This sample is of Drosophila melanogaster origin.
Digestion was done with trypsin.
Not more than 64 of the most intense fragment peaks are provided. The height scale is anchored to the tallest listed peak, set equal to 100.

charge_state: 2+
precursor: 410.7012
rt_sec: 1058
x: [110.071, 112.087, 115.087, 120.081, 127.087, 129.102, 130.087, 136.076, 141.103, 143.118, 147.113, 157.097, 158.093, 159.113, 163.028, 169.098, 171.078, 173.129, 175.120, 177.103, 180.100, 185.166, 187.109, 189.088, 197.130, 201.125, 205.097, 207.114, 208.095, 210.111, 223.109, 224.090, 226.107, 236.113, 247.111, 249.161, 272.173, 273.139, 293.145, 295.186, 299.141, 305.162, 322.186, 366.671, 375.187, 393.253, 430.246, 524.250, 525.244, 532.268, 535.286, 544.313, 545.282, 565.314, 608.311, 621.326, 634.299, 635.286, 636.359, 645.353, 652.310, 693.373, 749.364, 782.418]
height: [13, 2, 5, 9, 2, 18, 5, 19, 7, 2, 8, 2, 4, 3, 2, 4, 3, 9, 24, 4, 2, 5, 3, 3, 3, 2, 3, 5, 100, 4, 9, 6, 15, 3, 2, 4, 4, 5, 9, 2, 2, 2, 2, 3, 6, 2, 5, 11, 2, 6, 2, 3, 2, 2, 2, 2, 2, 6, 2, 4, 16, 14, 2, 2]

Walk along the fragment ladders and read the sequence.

The precursor at m/z 410.7012 with charge 2+ has a neutral mass of 819.388 Da.

The y series goes from the C-terminus, and its starting value is water plus a proton (19.018):
y1 175.120: +156.102 = R
y2 322.186: +147.066 = F
y4 524.250: +202.064 = possibly A + M, or C + V, or D + S
y5 652.310: +128.060 = Q
y6 749.364: +97.054 = P
Taking the last y ion from MH+ leaves 71.03 = A

So far the sequence reads APQ{202.064}FR, with masses in place of the unread parts.

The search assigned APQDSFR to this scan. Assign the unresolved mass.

DS weighs 202.059, for the gap of 202.064.
Whole peptide: calculated 819.388 Da, measured 819.388.

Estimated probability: 98%
What each peak is: immonium R-NH3 (112.087); immonium F (120.081); a2 (141.103); y1-NH3 (158.093); b2 (169.098); y1 (175.120); y2-NH3 (305.162); y2 (322.186); y6-NH3++ (366.671); y6++ (375.187); y4 (524.250); y5-H2O (634.299); y5-NH3 (635.286); y5 (652.310); y6 (749.364)